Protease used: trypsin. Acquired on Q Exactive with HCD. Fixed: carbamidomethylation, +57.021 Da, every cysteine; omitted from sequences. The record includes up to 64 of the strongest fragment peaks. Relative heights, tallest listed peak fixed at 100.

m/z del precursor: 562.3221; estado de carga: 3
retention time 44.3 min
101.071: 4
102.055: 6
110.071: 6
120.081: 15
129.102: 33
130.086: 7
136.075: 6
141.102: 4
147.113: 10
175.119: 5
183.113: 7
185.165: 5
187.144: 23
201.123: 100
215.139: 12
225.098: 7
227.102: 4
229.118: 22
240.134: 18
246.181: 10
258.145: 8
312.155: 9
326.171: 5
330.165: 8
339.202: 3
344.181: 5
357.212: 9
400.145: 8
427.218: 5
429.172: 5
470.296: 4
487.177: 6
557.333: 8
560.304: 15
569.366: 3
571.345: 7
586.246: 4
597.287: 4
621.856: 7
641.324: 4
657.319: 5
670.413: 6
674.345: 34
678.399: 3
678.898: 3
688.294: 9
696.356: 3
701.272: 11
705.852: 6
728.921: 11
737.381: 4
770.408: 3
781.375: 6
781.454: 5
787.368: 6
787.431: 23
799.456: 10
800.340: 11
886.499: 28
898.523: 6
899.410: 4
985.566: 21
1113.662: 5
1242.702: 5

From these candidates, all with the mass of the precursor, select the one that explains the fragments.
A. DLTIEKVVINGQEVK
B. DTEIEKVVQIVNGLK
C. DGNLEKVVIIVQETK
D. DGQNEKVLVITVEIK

The answer is A. Totals of matched b and y ions: 17 for A, 2 for B, 2 for C and 1 for D.

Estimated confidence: 99%
Labelled peaks: 147.113 = y1 | 246.181 = y2 | 560.304 = y5 | 674.345 = y6 | 787.431 = y7 | 886.499 = y8 | 985.566 = y9 | 1113.662 = y10 | 557.333 = y10^2 | 1242.702 = y11 | 621.856 = y11^2 | 678.399 = y12^2 | 728.921 = y13^2 | 229.118 = b2 | 330.165 = b3 | 799.456 = b7 | 898.523 = b8 | 129.102 = y1-18 | 130.086 = y1-17 | 357.212 = y3-18 | 657.319 = y6-17 | 770.408 = y7-17 | 312.155 = b3-18 | 201.123 = a2 | 187.144 = int(LT-28) | 215.139 = int(LT) | 240.134 = int(EK-18) | 258.145 = int(EK) | 326.171 = int(TIE-18) | 344.181 = int(TIE) | 429.172 = int(NGQE) | 470.296 = int(IEKV) | 101.071 = immonium Q | 102.055 = immonium E | 678.898 = y12^2 13C